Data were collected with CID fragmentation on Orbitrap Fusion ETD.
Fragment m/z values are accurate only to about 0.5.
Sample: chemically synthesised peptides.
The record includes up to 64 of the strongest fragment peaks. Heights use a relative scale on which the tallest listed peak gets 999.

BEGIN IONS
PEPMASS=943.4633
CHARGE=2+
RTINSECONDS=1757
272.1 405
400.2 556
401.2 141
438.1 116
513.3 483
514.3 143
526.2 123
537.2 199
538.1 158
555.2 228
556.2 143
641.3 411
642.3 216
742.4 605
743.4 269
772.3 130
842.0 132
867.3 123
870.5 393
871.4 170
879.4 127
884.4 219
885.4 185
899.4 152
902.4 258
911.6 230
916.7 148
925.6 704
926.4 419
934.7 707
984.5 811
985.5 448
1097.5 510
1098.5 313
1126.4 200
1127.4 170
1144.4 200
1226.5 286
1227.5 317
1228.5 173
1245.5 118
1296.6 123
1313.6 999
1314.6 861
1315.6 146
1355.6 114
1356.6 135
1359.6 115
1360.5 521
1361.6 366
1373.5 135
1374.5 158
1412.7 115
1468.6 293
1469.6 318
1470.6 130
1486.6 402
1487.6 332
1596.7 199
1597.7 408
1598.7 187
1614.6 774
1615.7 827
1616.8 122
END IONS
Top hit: ENETVSELNQTQLQPR - confident, 99%
Formula: C77H128N24O31
Observed mass: 1884.912 Da
Order not shown by the fragments: N2-T4, P15-R16
Marked peaks: {"y2": 272.1, "y3": 400.2, "y4": 513.3, "y5": 641.3, "y6": 742.4, "y7": 870.5, "y8": 984.5, "y9": 1097.5, "y10": 1226.5, "y11": 1313.6, "y12": 1412.7, "y15++": 879.4, "b8": 902.4, "b10": 1144.4, "b11": 1245.5, "b12": 1373.5, "b13": 1486.6, "b14": 1614.6, "y11-NH3": 1296.6, "b5-H2O": 555.2, "b7-NH3": 772.3, "b8-H2O": 884.4, "b10-H2O": 1126.4, "b11-H2O": 1227.5, "b12-H2O": 1355.6, "b12-NH3": 1356.6, "b13-H2O": 1468.6, "b13-NH3": 1469.6, "b14-H2O": 1596.7, "b14-NH3": 1597.7, "prec-H2O++": 934.7, "y3 iso1": 401.2, "y4 iso1": 514.3, "y6 iso1": 743.4, "y7 iso1": 871.4, "y8 iso1": 985.5, "y9 iso1": 1098.5, "b11-H2O iso1": 1228.5, "y11 iso1": 1314.6, "b13-NH3 iso1": 1470.6, "b13 iso1": 1487.6, "b14-NH3 iso1": 1598.7, "b14 iso1": 1615.7}